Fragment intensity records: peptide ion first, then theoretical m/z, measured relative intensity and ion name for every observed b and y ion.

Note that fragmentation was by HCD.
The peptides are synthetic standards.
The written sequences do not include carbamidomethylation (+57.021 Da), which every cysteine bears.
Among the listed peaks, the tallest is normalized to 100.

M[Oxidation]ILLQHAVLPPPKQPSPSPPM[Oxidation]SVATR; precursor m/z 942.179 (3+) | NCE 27
374.211: 10 <b3>
529.769: 10 <y10++>
621.811: 20 <y12++>
791.961: 60 <b14++>
846.941: 20 <y16++>
874.445: 10 <y8>
895.467: 100 <y17++>
922.518: 20 <b8>
1035.602: 80 <b9>
1037.062: 20 <y20++>
1058.530: 30 <y10>
1105.591: 20 <y21++>
1242.615: 80 <y12>

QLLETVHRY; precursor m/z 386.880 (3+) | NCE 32
182.081: 4 <y1>
238.124: 36 <y3++>
242.150: 2 <b2>
287.658: 11 <y4++>
338.182: 44 <y2>
402.704: 13 <y6++>
459.246: 12 <y7++>
475.241: 100 <y3>
489.280: 1 <b8++>
574.310: 29 <y4>
675.357: 41 <y5>
804.400: 19 <y6>
917.484: 2 <y7>

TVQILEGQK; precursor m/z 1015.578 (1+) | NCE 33
147.113: 8 <y1>
201.123: 16 <b2>
275.171: 8 <y2>
329.182: 100 <b3>
332.193: 51 <y3>
442.266: 64 <b4>
461.235: 44 <y4>
555.350: 14 <b5>
574.320: 55 <y5>
687.404: 26 <y6>
815.462: 19 <y7>

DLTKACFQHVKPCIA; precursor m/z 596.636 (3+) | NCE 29
203.139: 26 <y2>
229.118: 56 <b2>
330.166: 18 <b3>
363.170: 4 <y3>
412.726: 25 <y7++>
460.222: 56 <y4>
482.731: 4 <b8++>
550.289: 9 <y9++>
551.261: 39 <b9++>
588.317: 53 <y5>
600.795: 23 <b10++>
630.305: 14 <y10++>
664.843: 21 <b11++>
665.823: 67 <y11++>
687.386: 37 <y6>
713.369: 11 <b12++>
729.871: 56 <y12++>
780.395: 100 <y13++>
793.384: 40 <b13++>
824.445: 28 <y7>
836.397: 9 <b7>
849.926: 11 <b14++>
964.456: 14 <b8>
1101.515: 5 <b9>

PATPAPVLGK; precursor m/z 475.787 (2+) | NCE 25
147.113: 2 <y1>
169.097: 50 <b2>
204.134: 7 <y2>
270.145: 54 <b3>
317.218: 5 <y3>
341.218: 9 <y7++>
391.742: 17 <y8++>
438.235: 2 <b5>
513.340: 16 <y5>
584.377: 7 <y6>
634.356: 2 <b7>
681.429: 100 <y7>
747.440: 2 <b8>
782.477: 47 <y8>
853.514: 20 <y9>

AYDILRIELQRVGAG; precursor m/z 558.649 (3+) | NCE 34
235.108: 7 <b2>
350.135: 5 <b3>
459.267: 1 <y5>
549.823: 5 <y10++>
587.326: 3 <y6>
606.365: 16 <y11++>
662.907: 29 <y12++>
700.410: 4 <y7>
720.420: 100 <y13++>
801.952: 12 <y14++>
829.453: 2 <y8>
942.537: 2 <y9>

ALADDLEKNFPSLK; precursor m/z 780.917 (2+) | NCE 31
147.113: 21 <y1>
185.128: 73 <b2>
256.166: 14 <b3>
260.197: 10 <y2>
347.229: 17 <y3>
371.193: 19 <b4>
444.282: 100 <y4>
486.219: 10 <b5>
591.350: 39 <y5>
595.824: 10 <y10++>
599.304: 3 <b6>
653.338: 13 <y11++>
688.856: 30 <y12++>
705.393: 9 <y6>
728.346: 7 <b7>
745.398: 7 <y13++>
833.488: 34 <y7>
962.531: 39 <y8>
970.484: 9 <b9>
1075.615: 18 <y9>
1190.642: 24 <y10>
1305.668: 25 <y11>
1376.706: 29 <y12>

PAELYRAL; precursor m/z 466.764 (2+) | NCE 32
132.102: 4 <y1>
169.097: 29 <b2>
298.140: 14 <b3>
359.240: 4 <y3>
365.698: 2 <b6++>
411.224: 3 <b4>
522.303: 22 <y4>
635.388: 33 <y5>
764.430: 67 <y6>
835.467: 100 <y7>

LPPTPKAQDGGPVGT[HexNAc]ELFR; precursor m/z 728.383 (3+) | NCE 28
175.119: 14 <y1>
211.144: 100 <b2>
308.197: 4 <b3>
322.187: 7 <y2>
353.218: 3 <b7++>
409.245: 24 <b4>
435.271: 9 <y3>
564.314: 8 <y4>
634.392: 3 <b6>
833.488: 3 <b8>
868.441: 3 <y5>
887.952: 25 <y15++>
925.463: 30 <y6>
931.481: 4 <b17++>
948.515: 29 <b9>
987.002: 77 <y17++>
1005.536: 28 <b10>
1035.529: 8 <y18++>
1062.558: 16 <b11>
1235.627: 10 <y10>
1350.654: 3 <y11>

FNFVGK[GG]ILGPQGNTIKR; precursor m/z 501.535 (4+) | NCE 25
175.119: 2 <y1>
262.119: 25 <b2>
305.179: 8 <y8+++>
324.186: 4 <y9+++>
344.709: 2 <y6++>
361.880: 6 <y10+++>
399.575: 1 <y11+++>
408.738: 3 <y7++>
409.187: 15 <b3>
416.298: 1 <y3>
457.264: 41 <y8++>
460.753: 2 <b7++>
480.288: 6 <y12+++>
485.775: 100 <y9++>
499.295: 19 <y13+++>
508.255: 6 <b4>
532.318: 18 <y14+++>
542.317: 53 <y10++>
581.341: 25 <y15+++>
598.859: 21 <y11++>
619.355: 5 <y16+++>
631.389: 3 <y5>
688.410: 9 <y6>
719.928: 2 <y12++>
748.439: 26 <y13++>
797.973: 6 <y14++>
807.415: 8 <b6>
816.469: 4 <y7>
920.499: 8 <b7>
970.543: 2 <y9>

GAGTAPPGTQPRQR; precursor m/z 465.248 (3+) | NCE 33
129.066: 6 <b2>
175.119: 4 <y1>
186.087: 3 <b3>
287.135: 3 <b4>
358.172: 2 <b5>
421.733: 3 <y7++>
470.260: 42 <y8++>
518.786: 100 <y9++>
554.305: 28 <y10++>
556.331: 2 <y4>
604.828: 4 <y11++>
633.339: 18 <y12++>
939.512: 4 <y8>

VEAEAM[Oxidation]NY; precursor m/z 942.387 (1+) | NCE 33
182.081: 7 <y1>
229.118: 100 <b2>
296.124: 92 <y2>
300.155: 83 <b3>
429.198: 58 <b4>
443.159: 93 <y3>
500.235: 55 <b5>
514.197: 31 <y4>
647.271: 30 <b6>
761.313: 7 <b7>

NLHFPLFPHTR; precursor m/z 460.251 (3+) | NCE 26
175.119: 4 <y1>
207.116: 6 <y3++>
228.134: 2 <b2>
255.643: 58 <y4++>
276.167: 6 <y2>
305.161: 6 <b5++>
329.177: 8 <y5++>
361.703: 2 <b6++>
365.193: 14 <b3>
413.226: 17 <y3>
434.245: 13 <y7++>
435.237: 3 <b7++>
507.780: 12 <y8++>
510.278: 100 <y4>
512.262: 24 <b4>
576.309: 8 <y9++>
609.314: 6 <b5>
657.347: 16 <y5>
722.398: 34 <b6>
770.431: 4 <y6>
867.484: 18 <y7>
869.467: 10 <b7>
1014.552: 1 <y8>

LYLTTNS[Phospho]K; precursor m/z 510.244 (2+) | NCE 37
147.113: 24 <y1>
277.155: 100 <b2>
314.111: 11 <y2>
428.154: 9 <y3>
529.202: 27 <y4>
630.249: 39 <y5>
743.333: 37 <y6>
906.397: 11 <y7>